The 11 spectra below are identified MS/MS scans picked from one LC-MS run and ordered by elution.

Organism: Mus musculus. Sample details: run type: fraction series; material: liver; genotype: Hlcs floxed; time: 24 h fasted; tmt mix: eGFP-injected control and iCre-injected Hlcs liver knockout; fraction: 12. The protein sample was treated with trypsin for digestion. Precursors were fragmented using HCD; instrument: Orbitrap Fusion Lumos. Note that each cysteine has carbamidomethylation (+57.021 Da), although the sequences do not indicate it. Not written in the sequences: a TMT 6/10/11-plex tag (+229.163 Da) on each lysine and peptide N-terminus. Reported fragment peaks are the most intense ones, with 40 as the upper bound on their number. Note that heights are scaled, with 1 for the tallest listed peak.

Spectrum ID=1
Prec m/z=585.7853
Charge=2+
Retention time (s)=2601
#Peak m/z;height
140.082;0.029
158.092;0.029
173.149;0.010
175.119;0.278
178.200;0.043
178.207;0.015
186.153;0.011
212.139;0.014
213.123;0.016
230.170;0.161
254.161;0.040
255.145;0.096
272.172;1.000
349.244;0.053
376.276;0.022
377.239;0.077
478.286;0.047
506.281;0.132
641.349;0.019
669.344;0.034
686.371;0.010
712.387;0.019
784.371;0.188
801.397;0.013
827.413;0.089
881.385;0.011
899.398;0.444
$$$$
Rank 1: FEYDDPR
Certainty: 99%
Other candidates: none found
Explained intensity: 90%
From protein: Cytochrome P450 (Cyp2d22, Q9JKY7)
Organism: Mus musculus
Precursor neutral mass: 1169.556 Da
Interpreted peaks: 158.09 is y1-NH3, 175.12 is y1, 230.17 is whole tag, 254.16 is y2-H2O, 255.15 is y2-NH3, 272.17 is y2, 349.24 is a1, 377.24 is b1, 478.29 is a2, 506.28 is b2, 641.35 is a3, 669.34 is b3, 784.37 is b4, 881.39 is b5-H2O, 899.40 is b5

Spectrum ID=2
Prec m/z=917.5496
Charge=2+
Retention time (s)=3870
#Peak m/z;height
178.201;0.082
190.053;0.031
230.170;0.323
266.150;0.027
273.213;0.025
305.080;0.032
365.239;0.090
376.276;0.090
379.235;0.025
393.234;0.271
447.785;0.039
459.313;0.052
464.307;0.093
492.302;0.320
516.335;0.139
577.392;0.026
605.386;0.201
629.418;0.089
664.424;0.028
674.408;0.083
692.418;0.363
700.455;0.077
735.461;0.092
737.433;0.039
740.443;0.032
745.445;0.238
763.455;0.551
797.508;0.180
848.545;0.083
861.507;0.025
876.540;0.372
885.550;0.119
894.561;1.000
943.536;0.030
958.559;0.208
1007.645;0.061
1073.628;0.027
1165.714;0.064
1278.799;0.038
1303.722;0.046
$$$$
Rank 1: YVISAIPPALGM(ox)K
Certainty: 99%
Other candidates: none found
Explained intensity: 93%
From protein: Amine oxidase [flavin-containing] B (Maob, Q8BW75)
Organism: Mus musculus
Precursor neutral mass: 1833.085 Da
Interpreted peaks: 230.17 is whole tag, 266.15 is internal-PPA, 365.24 is a1, 376.28 is y1, 379.24 is internal-AIPP, 393.23 is b1, 459.31 is y2-CH4SO, 464.31 is a2, 492.30 is b2, 516.34 is y3-CH4SO, 577.39 is a3, 605.39 is b3, 629.42 is y4-CH4SO, 664.42 is a4, 674.41 is b4-H2O, 692.42 is b4, 700.46 is y5-CH4SO, 735.46 is a5, 745.45 is b5-H2O, 763.46 is b5, 797.51 is y6-CH4SO, 848.55 is a6, 861.51 is y6, 876.54 is b6, 885.55 is precursor-CH4SO^2+, 894.56 is y7-CH4SO, 958.56 is y7, 1007.65 is y8-CH4SO, 1165.71 is y10-CH4SO, 1278.80 is y11-CH4SO

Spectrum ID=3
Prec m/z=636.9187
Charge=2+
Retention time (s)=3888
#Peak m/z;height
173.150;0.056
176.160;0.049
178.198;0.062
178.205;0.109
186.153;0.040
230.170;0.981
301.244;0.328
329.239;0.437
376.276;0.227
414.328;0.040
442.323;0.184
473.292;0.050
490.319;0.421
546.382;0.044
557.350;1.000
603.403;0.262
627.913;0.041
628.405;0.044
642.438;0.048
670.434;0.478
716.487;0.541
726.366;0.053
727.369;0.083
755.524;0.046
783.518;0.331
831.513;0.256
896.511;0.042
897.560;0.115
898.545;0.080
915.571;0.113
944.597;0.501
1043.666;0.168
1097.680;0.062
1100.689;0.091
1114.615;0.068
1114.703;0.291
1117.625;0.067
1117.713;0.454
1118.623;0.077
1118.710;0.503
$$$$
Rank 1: VLDLINK
Certainty: 95%
Other candidates: none found
Explained intensity: 72%
Precursor neutral mass: 1271.823 Da
Interpreted peaks: 230.17 is whole tag, 301.24 is a1, 329.24 is b1, 376.28 is y1, 414.33 is a2, 442.32 is b2, 473.29 is y2-NH3, 490.32 is y2, 557.35 is b3, 603.40 is y3, 627.91 is precursor-H2O^2+, 628.41 is precursor-NH3^2+, 642.44 is a4, 670.43 is b4, 716.49 is y4, 755.52 is a5, 783.52 is b5, 831.51 is y5, 897.56 is b6, 944.60 is y6

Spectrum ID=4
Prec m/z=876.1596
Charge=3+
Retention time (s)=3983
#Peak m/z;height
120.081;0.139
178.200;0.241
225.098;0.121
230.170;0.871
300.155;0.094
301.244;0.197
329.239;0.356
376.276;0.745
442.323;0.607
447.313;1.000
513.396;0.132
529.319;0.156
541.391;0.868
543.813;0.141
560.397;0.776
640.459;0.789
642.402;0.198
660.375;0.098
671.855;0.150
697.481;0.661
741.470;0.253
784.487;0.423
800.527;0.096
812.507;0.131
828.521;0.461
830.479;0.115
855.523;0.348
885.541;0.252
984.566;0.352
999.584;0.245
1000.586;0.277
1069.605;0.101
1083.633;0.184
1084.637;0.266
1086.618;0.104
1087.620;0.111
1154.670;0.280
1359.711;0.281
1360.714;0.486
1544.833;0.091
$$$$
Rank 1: VLVVGMGNSGTDIAVEASHLAK
Certainty: 99%
Other candidates: none found
Explained intensity: 81%
From protein: Flavin-containing monooxygenase 1 (Fmo1, P50285)
Organism: Mus musculus
Precursor neutral mass: 2625.457 Da
Interpreted peaks: 225.10 is internal-SH, 230.17 is whole tag, 300.16 is internal-DIA, 301.24 is a1, 329.24 is b1, 376.28 is y1, 442.32 is b2, 447.31 is y2, 513.40 is a3, 541.39 is b3, 560.40 is y3, 640.46 is b4, 697.48 is b5, 784.49 is y5, 800.53 is a6, 828.52 is b6, 855.52 is y6, 885.54 is b7, 984.57 is y7, 999.58 is b8, 1000.59 is b8 13C, 1083.63 is y8, 1086.62 is b9, 1087.62 is b9 13C, 1154.67 is y9, 1359.71 is b12

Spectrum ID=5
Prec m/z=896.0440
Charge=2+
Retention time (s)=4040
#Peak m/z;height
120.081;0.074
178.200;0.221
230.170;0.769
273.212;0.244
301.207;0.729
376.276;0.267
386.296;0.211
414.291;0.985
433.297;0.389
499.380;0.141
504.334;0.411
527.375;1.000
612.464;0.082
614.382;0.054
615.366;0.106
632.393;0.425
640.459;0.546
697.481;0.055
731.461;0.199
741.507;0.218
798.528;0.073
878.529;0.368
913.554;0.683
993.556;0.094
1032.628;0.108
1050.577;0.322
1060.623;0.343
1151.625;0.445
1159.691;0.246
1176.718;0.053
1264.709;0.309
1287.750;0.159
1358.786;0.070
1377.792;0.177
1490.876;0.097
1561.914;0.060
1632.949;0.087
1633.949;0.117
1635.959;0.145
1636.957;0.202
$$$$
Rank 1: ALLLTGDFVQAGK
Certainty: 99%
Other candidates: none found
Explained intensity: 92%
From protein: Large ribosomal subunit protein mL46 (Mrpl46, Q9EQI8)
Organism: Mus musculus
Precursor neutral mass: 1790.073 Da
Interpreted peaks: 120.08 is Imm-F, 230.17 is whole tag, 273.21 is a1, 301.21 is b1, 376.28 is y1, 386.30 is a2, 414.29 is b2, 433.30 is y2, 499.38 is a3, 504.33 is y3, 527.38 is b3, 612.46 is a4, 614.38 is y4-H2O, 615.37 is y4-NH3, 632.39 is y4, 640.46 is b4, 731.46 is y5, 741.51 is b5, 798.53 is b6, 878.53 is y6, 913.55 is b7, 993.56 is y7, 1032.63 is a8, 1050.58 is y8, 1060.62 is b8, 1151.63 is y9, 1159.69 is b9, 1264.71 is y10, 1287.75 is b10, 1358.79 is b11, 1377.79 is y11, 1490.88 is y12

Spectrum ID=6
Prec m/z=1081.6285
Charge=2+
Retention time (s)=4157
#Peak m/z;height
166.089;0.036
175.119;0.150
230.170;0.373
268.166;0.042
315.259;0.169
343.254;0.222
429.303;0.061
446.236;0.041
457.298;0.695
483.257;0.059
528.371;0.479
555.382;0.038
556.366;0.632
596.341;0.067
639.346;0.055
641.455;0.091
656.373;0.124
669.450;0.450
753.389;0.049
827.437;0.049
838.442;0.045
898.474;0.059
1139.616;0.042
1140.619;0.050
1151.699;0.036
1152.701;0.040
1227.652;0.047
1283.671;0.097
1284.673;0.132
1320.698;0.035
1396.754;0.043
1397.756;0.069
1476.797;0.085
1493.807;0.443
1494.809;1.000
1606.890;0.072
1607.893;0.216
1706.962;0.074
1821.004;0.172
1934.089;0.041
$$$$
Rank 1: INVLPLGSGAIAGNPLGVDR
Certainty: 99%
Other candidates: none found
Explained intensity: 72%
From protein: Argininosuccinate lyase (Asl, Q91YI0)
Organism: Mus musculus
Precursor neutral mass: 2161.242 Da
Interpreted peaks: 175.12 is y1, 230.17 is whole tag, 268.17 is internal-PLG, 315.26 is a1, 343.25 is b1, 429.30 is a2, 446.24 is y4, 457.30 is b2, 483.26 is internal-PLGSGA, 528.37 is a3, 556.37 is b3, 639.35 is y6-NH3, 641.46 is a4, 656.37 is y6, 669.45 is b4, 753.39 is y7-NH3, 827.44 is y8, 898.47 is y9, 1139.62 is y12, 1140.62 is y12 13C, 1151.70 is b10, 1152.70 is b10 13C, 1283.67 is y14, 1284.67 is y14 13C, 1396.75 is y15, 1397.76 is y15 13C, 1493.81 is y16, 1606.89 is y17

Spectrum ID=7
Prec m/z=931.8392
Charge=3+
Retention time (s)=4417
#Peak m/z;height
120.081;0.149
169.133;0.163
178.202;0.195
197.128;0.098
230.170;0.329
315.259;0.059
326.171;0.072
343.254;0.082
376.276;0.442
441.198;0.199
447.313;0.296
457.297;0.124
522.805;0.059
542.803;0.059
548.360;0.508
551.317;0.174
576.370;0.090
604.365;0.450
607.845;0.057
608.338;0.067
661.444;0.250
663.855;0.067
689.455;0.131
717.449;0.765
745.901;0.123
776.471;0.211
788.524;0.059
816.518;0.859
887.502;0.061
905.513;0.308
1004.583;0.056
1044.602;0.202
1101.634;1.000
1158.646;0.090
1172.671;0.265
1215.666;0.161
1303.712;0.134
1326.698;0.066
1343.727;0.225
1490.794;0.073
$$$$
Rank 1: INFLVNNGGGQFMAPVEDITAK
Certainty: 99%
Other candidates: none found
Explained intensity: 94%
From protein: Peroxisomal trans-2-enoyl-CoA reductase (Pecr, Q99MZ7)
Organism: Mus musculus
Precursor neutral mass: 2792.496 Da
Interpreted peaks: 120.08 is Imm-F, 169.13 is internal-PV-CO, 197.13 is internal-PV, 230.17 is whole tag, 315.26 is a1, 326.17 is internal-PVE, 343.25 is b1, 376.28 is y1, 441.20 is internal-PVED, 447.31 is y2, 457.30 is b2, 542.80 is y8-NH3^2+, 548.36 is y3, 551.32 is y8^2+, 576.37 is a3, 604.37 is b3, 661.44 is y4, 689.46 is a4, 717.45 is b4, 776.47 is y5, 788.52 is a5, 816.52 is b5, 887.50 is y6-H2O, 905.51 is y6, 1004.58 is y7, 1044.60 is b7, 1101.63 is b8, 1158.65 is b9, 1172.67 is y9, 1215.67 is b10, 1303.71 is y10, 1326.70 is b11-NH3, 1343.73 is b11, 1490.79 is b12

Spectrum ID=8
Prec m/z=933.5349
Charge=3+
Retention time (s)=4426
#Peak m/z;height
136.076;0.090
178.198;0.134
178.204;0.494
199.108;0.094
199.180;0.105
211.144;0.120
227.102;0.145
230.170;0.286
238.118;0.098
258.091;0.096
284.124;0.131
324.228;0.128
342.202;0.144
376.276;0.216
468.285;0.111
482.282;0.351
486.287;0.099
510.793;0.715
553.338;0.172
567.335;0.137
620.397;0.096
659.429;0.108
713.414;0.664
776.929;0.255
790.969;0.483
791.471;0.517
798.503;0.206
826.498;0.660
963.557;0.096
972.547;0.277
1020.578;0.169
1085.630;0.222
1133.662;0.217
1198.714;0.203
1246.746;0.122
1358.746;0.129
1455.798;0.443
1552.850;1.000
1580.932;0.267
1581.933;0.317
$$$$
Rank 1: QQLNIHGLLPPCIISQELQVLR
Certainty: 99%
Other candidates: none found
Explained intensity: 64%
From protein: NADP-dependent malic enzyme (Me1, P06801)
Organism: Mus musculus
Precursor neutral mass: 2797.583 Da
Interpreted peaks: 211.14 is internal-LP, 230.17 is whole tag, 258.09 is internal-PC, 324.23 is internal-LLP, 482.28 is b6^2+, 486.29 is b2, 510.79 is b7^2+, 567.34 is b8^2+, 713.41 is b4, 776.93 is y13^2+, 798.50 is a5, 826.50 is b5, 963.56 is b6, 972.55 is y8, 1020.58 is b7, 1085.63 is y9, 1133.66 is b8, 1198.71 is y10, 1246.75 is b9, 1358.75 is y11, 1455.80 is y12, 1552.85 is y13

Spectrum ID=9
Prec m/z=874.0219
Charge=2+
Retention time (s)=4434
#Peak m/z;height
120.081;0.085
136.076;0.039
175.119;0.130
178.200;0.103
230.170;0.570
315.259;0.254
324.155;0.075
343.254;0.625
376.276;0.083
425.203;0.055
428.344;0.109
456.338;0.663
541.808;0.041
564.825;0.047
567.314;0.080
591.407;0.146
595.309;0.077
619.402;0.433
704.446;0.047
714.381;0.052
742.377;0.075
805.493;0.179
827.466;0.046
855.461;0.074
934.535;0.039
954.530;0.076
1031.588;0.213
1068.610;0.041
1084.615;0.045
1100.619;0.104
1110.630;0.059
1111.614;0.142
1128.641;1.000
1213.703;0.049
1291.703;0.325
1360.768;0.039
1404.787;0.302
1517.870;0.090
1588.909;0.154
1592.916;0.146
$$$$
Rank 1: LLYPPETGLFLVR
Certainty: 99%
Other candidates: none found
Explained intensity: 84%
From protein: Tyrosine-protein kinase CSK (Csk, P41241)
Organism: Mus musculus
Precursor neutral mass: 1746.029 Da
Interpreted peaks: 120.08 is Imm-F, 136.08 is Imm-Y, 175.12 is y1, 230.17 is whole tag, 315.26 is a1, 324.16 is internal-PPE, 343.25 is b1, 425.20 is internal-PPET, 428.34 is a2, 456.34 is b2, 564.83 is y10^2+, 591.41 is a3, 595.31 is internal-PPETGL, 619.40 is b3, 704.45 is y6, 805.49 is y7, 934.54 is y8, 1031.59 is y9, 1100.62 is b8, 1110.63 is y10-H2O, 1111.61 is y10-NH3, 1128.64 is y10, 1213.70 is b9, 1291.70 is y11, 1360.77 is b10, 1404.79 is y12

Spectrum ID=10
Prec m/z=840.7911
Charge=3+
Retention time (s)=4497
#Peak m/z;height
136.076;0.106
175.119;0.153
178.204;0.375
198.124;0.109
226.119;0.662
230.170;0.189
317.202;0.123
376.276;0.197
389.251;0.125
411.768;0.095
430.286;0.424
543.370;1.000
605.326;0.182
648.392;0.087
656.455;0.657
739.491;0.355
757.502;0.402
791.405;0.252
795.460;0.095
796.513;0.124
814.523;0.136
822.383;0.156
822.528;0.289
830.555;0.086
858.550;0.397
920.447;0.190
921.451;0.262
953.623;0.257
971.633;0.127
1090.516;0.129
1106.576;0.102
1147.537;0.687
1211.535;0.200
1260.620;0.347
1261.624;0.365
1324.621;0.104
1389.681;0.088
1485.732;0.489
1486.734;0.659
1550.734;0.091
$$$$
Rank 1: SLLLTTIPQIGSM(ox)EWSETLR
Certainty: 99%
Other candidates: none found
Explained intensity: 80%
From protein: S-methyl-5'-thioadenosine phosphorylase (Mtap, Q9CQ65)
Organism: Mus musculus
Precursor neutral mass: 2519.351 Da
Interpreted peaks: 175.12 is y1, 198.12 is internal-PQ-CO, 226.12 is internal-PQ, 230.17 is whole tag, 317.20 is b1, 389.25 is y3, 430.29 is b2, 543.37 is b3, 605.33 is y5, 656.46 is b4, 739.49 is b5-H2O, 757.50 is b5, 791.41 is y6, 830.56 is a6, 858.55 is b6, 920.45 is y7, 953.62 is b7-H2O, 971.63 is b7, 1090.52 is y9-CH4SO, 1147.54 is y10-CH4SO, 1211.54 is y10, 1260.62 is y11-CH4SO, 1261.62 is y11-CH4SO 13C, 1324.62 is y11, 1485.73 is y13-CH4SO, 1486.73 is y13-CH4SO 13C

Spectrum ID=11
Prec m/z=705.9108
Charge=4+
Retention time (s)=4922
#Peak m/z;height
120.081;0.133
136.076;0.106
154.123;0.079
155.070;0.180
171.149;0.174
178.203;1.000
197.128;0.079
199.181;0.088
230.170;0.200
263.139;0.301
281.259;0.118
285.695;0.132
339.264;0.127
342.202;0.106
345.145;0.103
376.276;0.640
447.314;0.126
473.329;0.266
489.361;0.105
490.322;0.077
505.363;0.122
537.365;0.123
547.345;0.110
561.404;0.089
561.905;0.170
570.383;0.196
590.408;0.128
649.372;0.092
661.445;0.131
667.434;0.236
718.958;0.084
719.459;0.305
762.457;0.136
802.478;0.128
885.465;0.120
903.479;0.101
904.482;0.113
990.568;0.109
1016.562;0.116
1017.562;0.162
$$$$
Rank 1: FLGPDGSLLLDLLQLAEEPPPK
Certainty: 90%
Other candidates: none found
Explained intensity: 37%
From protein: Nicotinate phosphoribosyltransferase (Naprt, Q8CC86)
Organism: Mus musculus
Precursor neutral mass: 2819.614 Da
Interpreted peaks: 120.08 is Imm-F, 230.17 is whole tag, 285.70 is y3^2+, 342.20 is internal-LLD, 376.28 is y1, 473.33 is y2, 490.32 is b2, 547.35 is b3, 570.38 is y3, 667.43 is y4, 885.47 is b7-H2O, 903.48 is b7, 904.48 is b7 13C, 1016.56 is b8